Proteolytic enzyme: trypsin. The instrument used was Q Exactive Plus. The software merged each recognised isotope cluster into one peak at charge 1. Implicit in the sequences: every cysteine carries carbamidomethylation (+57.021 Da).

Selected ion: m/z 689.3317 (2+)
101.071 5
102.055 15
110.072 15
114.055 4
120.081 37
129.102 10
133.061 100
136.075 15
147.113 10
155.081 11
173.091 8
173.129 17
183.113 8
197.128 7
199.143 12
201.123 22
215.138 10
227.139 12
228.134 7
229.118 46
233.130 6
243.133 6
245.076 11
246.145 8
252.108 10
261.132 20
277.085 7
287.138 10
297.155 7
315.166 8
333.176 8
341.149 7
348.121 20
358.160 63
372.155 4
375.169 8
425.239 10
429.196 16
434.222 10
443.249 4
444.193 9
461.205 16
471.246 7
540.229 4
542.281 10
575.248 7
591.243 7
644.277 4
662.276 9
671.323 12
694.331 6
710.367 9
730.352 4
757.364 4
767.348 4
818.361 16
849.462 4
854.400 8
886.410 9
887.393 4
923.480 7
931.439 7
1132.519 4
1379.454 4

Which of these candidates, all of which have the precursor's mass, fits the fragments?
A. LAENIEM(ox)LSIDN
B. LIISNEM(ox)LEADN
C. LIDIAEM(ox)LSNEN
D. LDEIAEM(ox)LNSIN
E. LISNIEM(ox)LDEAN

D (LDEIAEM(ox)LNSIN). The number of matched b and y ions is 1 for A, 1 for B, 1 for C, 11 for D and 1 for E.

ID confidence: confident
Fragment assignments:
133.061: y1
246.145: y2
333.176: y3
229.118: b2
358.160: b3
471.246: b4
542.281: b5
671.323: b6
818.361: b7
931.439: b8
1132.519: b10
228.134: y2-H2O
315.166: y3-H2O
201.123: a2
443.249: a4
348.121: internal AEM(ox)
375.169: internal M(ox)LN
429.196: internal DEIA
461.205: internal IAEM(ox)
102.055: imm. E